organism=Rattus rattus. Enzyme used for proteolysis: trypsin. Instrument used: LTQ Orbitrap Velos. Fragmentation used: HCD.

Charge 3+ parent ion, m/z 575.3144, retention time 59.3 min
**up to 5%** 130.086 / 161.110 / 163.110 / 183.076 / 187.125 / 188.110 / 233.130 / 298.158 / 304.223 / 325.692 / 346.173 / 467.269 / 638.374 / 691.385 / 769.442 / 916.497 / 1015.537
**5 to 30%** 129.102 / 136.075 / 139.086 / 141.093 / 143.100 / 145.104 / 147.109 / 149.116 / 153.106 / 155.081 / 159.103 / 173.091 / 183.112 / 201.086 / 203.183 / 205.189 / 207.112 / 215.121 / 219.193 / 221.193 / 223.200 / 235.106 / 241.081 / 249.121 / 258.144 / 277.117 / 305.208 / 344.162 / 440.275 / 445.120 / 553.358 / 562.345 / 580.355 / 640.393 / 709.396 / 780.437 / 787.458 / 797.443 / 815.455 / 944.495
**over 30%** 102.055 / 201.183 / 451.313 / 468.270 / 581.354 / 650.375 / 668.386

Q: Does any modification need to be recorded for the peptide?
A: Yes. Mods: an iTRAQ 8-plex tag on the N-terminus and an iTRAQ 8-plex tag on K9.

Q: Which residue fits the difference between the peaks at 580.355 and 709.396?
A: Here the gap is 129.041, a match for glutamate (E) with its residue mass of 129.043.

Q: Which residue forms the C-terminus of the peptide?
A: Residue: lysine (K).

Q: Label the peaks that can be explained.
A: 451.313 y1 +K(itraq8); 580.355 y2 +E; 709.396 y3 +E; 780.437 y4 +A; 468.270 b1 +(itraq8)-Y; 581.354 b2 +L; 668.386 b3 +S; 815.455 b4 +F; 944.495 b5 +E; 1015.537 b6 +A; 562.345 y2-H2O; 691.385 y3-H2O; 650.375 b3-H2O; 797.443 b4-H2O; 440.275 a1; 553.358 a2; 640.393 a3; 787.458 a4; 916.497 a5; 173.091 internal-EA-CO; 183.076 internal-EA-H2O; 201.086 internal-EA; 207.112 internal-SF-CO; 235.106 internal-SF; 249.121 internal-FE-CO; 277.117 internal-FE; 102.055 imm(E); 136.075 imm(Y); 305.208 intact tag

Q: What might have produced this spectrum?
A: (itraq8)-YLSFEAEEK(itraq8) 0.99